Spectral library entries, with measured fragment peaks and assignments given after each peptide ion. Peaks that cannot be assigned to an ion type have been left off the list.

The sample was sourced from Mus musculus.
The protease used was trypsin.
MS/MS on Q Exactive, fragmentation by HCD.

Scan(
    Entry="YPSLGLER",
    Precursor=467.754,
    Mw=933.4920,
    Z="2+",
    peaks={136.075: (999, "imm(Y)"), 86.097: (793, "imm(L/I)"), 70.066: (604, "imm(P)"), 386.220: (425, "y7++"), 674.383: (322, "y6"), 175.119: (170, "y1"), 474.267: (165, "y4"), 294.181: (160, "y5++"), 201.123: (148, "SL internal"), 233.129: (129, "a2"), 173.128: (103, "SL-CO internal"), 185.092: (103, "PS internal"), 771.432: (95, "y7"), 587.348: (92, "y5"), 102.055: (88, "imm(E)"), 84.045: (69, "imm(E-H2O)"), 261.123: (64, "b2"), 304.161: (64, "y2"), 157.097: (56, "PS-CO internal"), 112.087: (45, "imm(R-NH3)")}
)
Probability: 0.99

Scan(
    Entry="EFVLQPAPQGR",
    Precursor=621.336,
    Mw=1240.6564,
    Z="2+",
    peaks={625.341: (999, "y6"), 277.118: (341, "b2"), 376.187: (213, "b3"), 249.123: (192, "a2"), 86.097: (176, "imm(L/I)"), 866.486: (148, "y8"), 358.176: (144, "b3-H2O"), 753.400: (140, "y7"), 457.251: (84, "y4"), 736.373: (80, "y7-NH3"), 242.150: (80, "LQ internal"), 259.108: (72, "b2-H2O"), 101.071: (56, "imm(Q)"), 213.160: (54, "VL internal"), 120.081: (54, "imm(F)"), 175.119: (45, "y1"), 185.165: (45, "VL-CO internal"), 226.118: (38, "QP internal"), 965.552: (38, "y9"), 489.271: (37, "b4"), 528.289: (36, "y5"), 617.330: (33, "b5"), 440.226: (33, "y4-NH3"), 341.219: (32, "VLQ internal"), 232.140: (26, "y2"), 471.259: (24, "b4-H2O"), 608.314: (19, "y6-NH3"), 169.097: (19, "PA internal"), 102.056: (18, "a1"), 247.145: (18, "FV internal"), 141.102: (16, "PA-CO internal")}
)
Probability: 0.99

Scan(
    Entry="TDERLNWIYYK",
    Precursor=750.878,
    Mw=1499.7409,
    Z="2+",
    peaks={136.076: (999, "imm(Y)"), 310.175: (745, "y2"), 147.113: (732, "y1"), 642.840: (698, "y9++"), 129.102: (587, "y1-H2O"), 473.239: (433, "y3"), 1028.510: (409, "b8"), 130.086: (388, "y1-NH3"), 1191.578: (377, "b9"), 915.438: (304, "b7"), 729.357: (199, "b6"), 1000.516: (172, "a8"), 458.216: (129, "b7++"), 1163.585: (129, "a9"), 586.322: (119, "y4"), 159.092: (110, "imm(W)"), 742.356: (109, "parent-NH3++"), 596.297: (77, "b9++"), 1354.666: (69, "b10"), 292.165: (66, "y2-H2O"), 578.317: (65, "y8++")}
)
Probability: 0.99

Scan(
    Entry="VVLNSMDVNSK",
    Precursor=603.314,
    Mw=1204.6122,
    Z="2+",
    peaks={171.149: (999, "a2"), 199.144: (809, "b2"), 86.097: (713, "imm(L/I)"), 1007.484: (315, "y9"), 129.103: (291, "y1-H2O"), 84.081: (270, "imm(K-NH3)"), 894.401: (243, "y8"), 780.356: (237, "y7"), 147.113: (200, "y1"), 348.186: (185, "y3"), 130.087: (172, "y1-NH3"), 562.279: (144, "y5"), 228.134: (109, "LN internal"), 447.254: (102, "y4"), 185.165: (95, "VL-CO internal"), 693.318: (85, "y6"), 331.161: (82, "y3-NH3"), 213.159: (81, "VL internal"), 315.168: (66, "LNS internal"), 990.465: (58, "y9-NH3"), 594.789: (58, "parent-NH3++"), 234.145: (47, "y2"), 200.139: (41, "LN-CO internal")}
)
Probability: 0.99